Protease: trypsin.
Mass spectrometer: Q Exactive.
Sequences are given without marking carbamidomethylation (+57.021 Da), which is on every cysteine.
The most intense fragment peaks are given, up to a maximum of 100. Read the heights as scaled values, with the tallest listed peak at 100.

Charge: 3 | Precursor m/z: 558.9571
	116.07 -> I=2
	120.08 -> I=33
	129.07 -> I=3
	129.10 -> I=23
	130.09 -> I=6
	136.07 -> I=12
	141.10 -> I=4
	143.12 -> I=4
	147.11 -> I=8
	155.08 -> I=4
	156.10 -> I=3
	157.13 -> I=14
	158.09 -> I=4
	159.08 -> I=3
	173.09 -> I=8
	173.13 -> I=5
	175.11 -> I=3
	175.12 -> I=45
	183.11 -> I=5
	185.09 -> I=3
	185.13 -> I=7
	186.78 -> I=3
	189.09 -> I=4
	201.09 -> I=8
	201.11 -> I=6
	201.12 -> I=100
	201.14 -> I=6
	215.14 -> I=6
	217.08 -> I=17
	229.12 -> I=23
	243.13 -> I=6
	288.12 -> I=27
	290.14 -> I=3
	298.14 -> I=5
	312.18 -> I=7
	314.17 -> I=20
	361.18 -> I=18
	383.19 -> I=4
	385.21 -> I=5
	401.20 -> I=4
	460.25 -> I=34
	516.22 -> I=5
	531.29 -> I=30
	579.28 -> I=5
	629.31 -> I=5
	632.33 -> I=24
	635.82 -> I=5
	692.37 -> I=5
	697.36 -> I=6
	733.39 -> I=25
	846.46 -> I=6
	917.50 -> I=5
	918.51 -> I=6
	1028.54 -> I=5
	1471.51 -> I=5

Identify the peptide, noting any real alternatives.
DLSEAIEALTTAVADR
Estimated confidence: 0.99

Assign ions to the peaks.
175.12: y1
290.14: y2
361.18: y3
460.25: y4
531.29: y5
632.33: y6
733.39: y7
846.46: y8
917.50: y9
229.12: b2
516.22: b5
629.31: b6
158.09: y1-NH3
1028.54: y10-H2O
298.14: b3-H2O
201.12: a2
155.08: internal-TA-H2O
157.13: internal-AI-CO
173.09: internal-TA
185.13: internal-AI
189.09: internal-SE-CO
201.09: internal-EA
215.14: internal-LT
217.08: internal-SE
243.13: internal-IE
288.12: internal-SEA
314.17: internal-EAI
385.21: internal-AIEA

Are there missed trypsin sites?
Missed sites: 0.

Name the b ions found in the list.
b2, b5 and b6.

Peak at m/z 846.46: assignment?
m/z 846.46 is assigned as y8, that is, the last 8 residues (LTTAVADR), charge 1+.